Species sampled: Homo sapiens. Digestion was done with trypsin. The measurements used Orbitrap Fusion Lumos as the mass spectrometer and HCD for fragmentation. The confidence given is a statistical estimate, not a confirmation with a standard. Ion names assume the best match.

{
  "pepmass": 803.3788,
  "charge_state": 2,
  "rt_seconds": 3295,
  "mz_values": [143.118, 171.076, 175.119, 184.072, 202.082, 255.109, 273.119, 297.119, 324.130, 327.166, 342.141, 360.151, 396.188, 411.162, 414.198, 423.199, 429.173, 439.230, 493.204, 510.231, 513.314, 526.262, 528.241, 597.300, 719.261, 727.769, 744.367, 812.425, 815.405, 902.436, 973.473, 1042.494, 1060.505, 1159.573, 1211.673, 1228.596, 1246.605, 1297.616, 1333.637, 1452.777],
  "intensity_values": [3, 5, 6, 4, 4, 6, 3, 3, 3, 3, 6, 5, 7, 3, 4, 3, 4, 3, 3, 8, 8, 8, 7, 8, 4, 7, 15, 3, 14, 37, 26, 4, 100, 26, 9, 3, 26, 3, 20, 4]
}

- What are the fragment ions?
  - 175.119: y1
- 439.230: y3
- 526.262: y4
- 597.300: y5
- 744.367: y6
- 815.405: y7
- 902.436: y8
- 973.473: y9
- 1060.505: y10
- 1159.573: y11
- 1246.605: y12
- 1333.637: y13
- 202.082: b3
- 273.119: b4
- 360.151: b5
- 1042.494: y10-H2O
- 1228.596: y12-H2O
- 184.072: b3-H2O
- 255.109: b4-H2O
- 342.141: b5-H2O
- 429.173: b6-H2O
- 528.241: b7-H2O

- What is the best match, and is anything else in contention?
  GGSASSVSASAFASTYR (99%)

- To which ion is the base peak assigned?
  That's y10 at m/z 1060.505, in other words the last 10 residues (SASAFASTYR), charge 1+.

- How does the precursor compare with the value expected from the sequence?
  Error in ppm: 0.0 (calculated m/z 803.3788).

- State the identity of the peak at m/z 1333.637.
  The signal at m/z 1333.637 is annotated y13: the last 13 residues (SSVSASAFASTYR), charge 1+.

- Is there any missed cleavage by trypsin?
  Count: 0.